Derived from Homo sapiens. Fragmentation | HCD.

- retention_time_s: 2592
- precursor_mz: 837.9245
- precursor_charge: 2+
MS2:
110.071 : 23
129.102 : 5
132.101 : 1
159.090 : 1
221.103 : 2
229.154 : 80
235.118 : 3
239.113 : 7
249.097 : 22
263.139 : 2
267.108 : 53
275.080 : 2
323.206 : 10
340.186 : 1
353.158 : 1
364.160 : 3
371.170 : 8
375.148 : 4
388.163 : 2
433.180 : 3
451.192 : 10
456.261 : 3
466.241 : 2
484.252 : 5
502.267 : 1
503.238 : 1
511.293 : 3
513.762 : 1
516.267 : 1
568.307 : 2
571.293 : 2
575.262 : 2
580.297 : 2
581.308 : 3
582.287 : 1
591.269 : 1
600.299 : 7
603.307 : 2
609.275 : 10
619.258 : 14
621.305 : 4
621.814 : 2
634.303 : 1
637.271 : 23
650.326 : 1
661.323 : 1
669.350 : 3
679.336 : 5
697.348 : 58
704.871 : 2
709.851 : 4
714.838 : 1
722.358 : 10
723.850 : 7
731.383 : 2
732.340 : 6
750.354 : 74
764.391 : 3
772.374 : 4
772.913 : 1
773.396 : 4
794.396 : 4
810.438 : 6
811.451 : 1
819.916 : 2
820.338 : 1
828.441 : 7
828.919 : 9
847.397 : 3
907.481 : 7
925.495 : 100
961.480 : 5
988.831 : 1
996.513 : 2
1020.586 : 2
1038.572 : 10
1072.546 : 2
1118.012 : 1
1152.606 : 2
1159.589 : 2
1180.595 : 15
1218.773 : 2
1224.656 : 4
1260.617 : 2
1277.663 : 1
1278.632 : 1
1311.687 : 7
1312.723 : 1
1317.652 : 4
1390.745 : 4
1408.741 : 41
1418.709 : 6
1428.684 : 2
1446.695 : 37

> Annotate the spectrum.
925.50 y9, 229.15 y2, 750.35 b6, 267.11 b2, 1408.74 y13, 1446.70 b13, 110.07 imm H, 637.27 b5, 249.10 b2-H2O, 619.26 b5-H2O, 609.28 a5, 722.36 a6, 1038.57 y10, 323.21 int. PPK, 451.19 b4, 828.92 precursor-H2O++, 371.17 int. PSW, 723.85 b13++, 600.30 int. PKSTGE, 828.44 y8, 239.11 a2, 1311.69 y12, 907.48 y9-H2O, 810.44 y8-H2O, 732.34 b6-H2O, 1418.71 a13, 484.25 int. PSWL, 1224.66 y11, 1317.65 b12, 772.37 b14++, 375.15 int. STGE, 773.40 y14++, 433.18 b4-H2O, 364.16 b3, 764.39 y14-H2O++, 581.31 int. PSWLP, 847.40 b7, 235.12 int. HP, 1072.55 b9, 568.31 int. PPKSTG, 731.38 y7, 580.30 b10++, 704.87 y13++, 571.29 b10-H2O++, 621.81 b11-H2O++, 1428.68 b13-H2O, 1159.59 b10, 714.84 b13-H2O++, 353.16 int. PSW-H2O, 650.33 b12-H2O++, 340.19 y3-H2O, 159.09 imm W, 132.10 y1, 516.27 y5

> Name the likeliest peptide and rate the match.
[+42.0106]-SHPSWLPPKSTGEPL (99%)

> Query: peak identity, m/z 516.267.
Ion: y5. m/z: 516.267. Corresponds to the last 5 residues (TGEPL), charge 1+.

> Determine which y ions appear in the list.
y1, y2, y5, y7, y8, y9, y10, y11, y12, y13 and y14.

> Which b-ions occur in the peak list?
b2, b3, b4, b5, b6, b7, b9, b10, b12, b13 and b14.